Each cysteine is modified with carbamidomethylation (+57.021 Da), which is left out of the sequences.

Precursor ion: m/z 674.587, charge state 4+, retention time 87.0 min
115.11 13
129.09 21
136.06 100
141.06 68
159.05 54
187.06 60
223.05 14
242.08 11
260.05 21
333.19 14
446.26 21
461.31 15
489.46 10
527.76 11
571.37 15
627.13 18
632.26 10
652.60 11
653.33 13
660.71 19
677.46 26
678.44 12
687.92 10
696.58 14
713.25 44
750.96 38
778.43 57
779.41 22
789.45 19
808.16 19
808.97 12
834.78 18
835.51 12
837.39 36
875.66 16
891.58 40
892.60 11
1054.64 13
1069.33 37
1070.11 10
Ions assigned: 333.19 (y2); 461.31 (y3); 677.46 (y5); 778.43 (y6); 891.58 (y7); 1054.64 (y8); 527.76 (y8^2); 571.37 (y9^2); 834.78 (y13^2); 1069.33 (y19^2); 713.25 (y19^3); 750.96 (y20^3); 789.45 (y21^3); 808.16 (y22^3); 837.39 (y23^3); 875.66 (y24^3); 187.06 (b2); 446.26 (b5 or y7^2); 696.58 (b15^2 or y11^2); 136.06 (immonium Y); 159.05 (immonium W); 678.44 (y5 13C); 779.41 (y6 13C); 892.60 (y7 13C)
Match: ADSGDLGGGLKGYLSYSYLTTDKWK
Reliability: almost certain
Lower-ranked matches: none
Modified residues: none; Chemical formula: C122H183N29O40; Calculated mass: 2694.3177 Da; Intensity explained: 72%; Bond coverage: 14 of 24; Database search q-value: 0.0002; Observed mass: 2694.319 Da

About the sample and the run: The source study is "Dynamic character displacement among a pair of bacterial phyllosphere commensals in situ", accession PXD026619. The study's record names Rhizobium sp. Leaf68 and Sphingomonas sp. Leaf257. The digesting enzyme was trypsin. Acquisition details: instrument Orbitrap Fusion, fragmentation HCD. Fragment masses are of low resolution, good to about 0.5 m/z.